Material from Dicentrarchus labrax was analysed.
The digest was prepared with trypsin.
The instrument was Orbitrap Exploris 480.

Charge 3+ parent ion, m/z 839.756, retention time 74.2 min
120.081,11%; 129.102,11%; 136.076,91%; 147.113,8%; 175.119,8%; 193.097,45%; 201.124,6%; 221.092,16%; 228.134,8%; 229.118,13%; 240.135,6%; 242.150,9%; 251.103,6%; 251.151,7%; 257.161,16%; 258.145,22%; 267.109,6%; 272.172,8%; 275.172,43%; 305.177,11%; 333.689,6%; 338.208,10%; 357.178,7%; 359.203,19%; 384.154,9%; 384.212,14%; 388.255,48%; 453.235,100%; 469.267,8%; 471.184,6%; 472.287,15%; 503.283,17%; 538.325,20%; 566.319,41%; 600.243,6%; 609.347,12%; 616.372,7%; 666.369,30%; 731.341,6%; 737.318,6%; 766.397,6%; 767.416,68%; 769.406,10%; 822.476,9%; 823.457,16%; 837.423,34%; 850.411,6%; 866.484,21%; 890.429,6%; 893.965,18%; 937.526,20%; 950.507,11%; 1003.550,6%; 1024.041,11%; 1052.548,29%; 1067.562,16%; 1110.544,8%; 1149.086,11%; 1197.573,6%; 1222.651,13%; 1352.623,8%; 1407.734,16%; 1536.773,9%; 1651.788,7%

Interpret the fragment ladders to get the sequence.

The precursor, m/z 839.756 with charge state 3+, has neutral mass 2516.246 Da.

y ions: C-terminus first, starting mass water plus a proton (19.018):
y1 175.119: +156.101 = R
y2 272.172: +97.053 = P
y3 359.203: +87.031 = S
y4 472.287: +113.084 = L/I
y5 609.347: +137.060 = H
y6 666.369: +57.022 = G
y7 767.416: +101.047 = T
y8 866.484: +99.068 = V
y9 937.526: +71.042 = A
y10 1052.548: +115.022 = D
y12 1222.651: +170.103 = a gap (could be A + V, or G + L/I, in either order)
y14 1407.734: +185.083 = a gap (could be A + N, or G + Q, in either order)
y15 1536.773: +129.039 = E
Between the last y ion and the whole peptide (MH+): 980.48 = a gap (residues unknown)

b ladder (N-terminus first), start = proton (1.007):
b2 221.092: +220.085 = a gap (could be G + Y, in either order)
b3 384.154: +163.062 = Y
b4 471.184: +87.030 = S
b6 731.341: +260.157 = a gap (could be F + L/I, in either order)
b? 1352.623: +621.282 = a gap (residues unknown)
b? 1651.788: +299.165 = a gap (could be L/I + W, in either order)

b 731.341 plus y 1536.773 differs from the neutral mass plus two protons by 250.15 = a gap (could be H + L/I, in either order)
b 1352.623 plus y 1222.651 differs from the neutral mass plus two protons by 57.01 = G
b 1352.623 plus y 1052.548 differs from the neutral mass plus two protons by 113.09 = L/I

What the steps support is {220.085}YS{260.157}{250.15}E{185.083}GLDAVTGHLSPR; they leave the rest open. Mass does not tell L from I, so L stands for either.

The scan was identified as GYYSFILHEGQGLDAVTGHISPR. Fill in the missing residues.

220.085 Da is GY, whose residues add up to 220.085.
260.157 Da is FI, whose residues add up to 260.152.
250.15 Da is LH, whose residues add up to 250.143.
185.083 Da is GQ, whose residues add up to 185.080.
Total: 2516.245 Da calculated, 2516.246 Da from the precursor.

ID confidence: 99%
Fragment annotation:
- F immonium, 120.081
- Y immonium, 136.076
- y1, 175.119
- a2, 193.097
- int. VT, 201.124
- b2, 221.092
- y4-NH3^2+, 228.134
- int. LD, 229.118
- int. VTG-H2O, 240.135
- int. YS, 251.103
- int. LH, 251.151
- int. VTG, 258.145
- int. HE, 267.109
- y2, 272.172
- y5^2+, 305.177
- y6^2+, 333.689
- int. GLDA, 357.178
- y3, 359.203
- b3, 384.154
- y7^2+, 384.212
- y9^2+, 469.267
- b4, 471.184
- y4, 472.287
- b5-H2O, 600.243
- y5, 609.347
- y6, 666.369
- b6, 731.341
- y21^3+, 766.397
- y7, 767.416
- y16^2+, 837.423
- y8, 866.484
- y17^2+, 893.965
- y9, 937.526
- y18^2+, 950.507
- y19^2+, 1024.041
- y10, 1052.548
- y20^2+, 1067.562
- y21^2+, 1149.086
- y12, 1222.651
- b12, 1352.623
- y14, 1407.734
- y15, 1536.773
- b15, 1651.788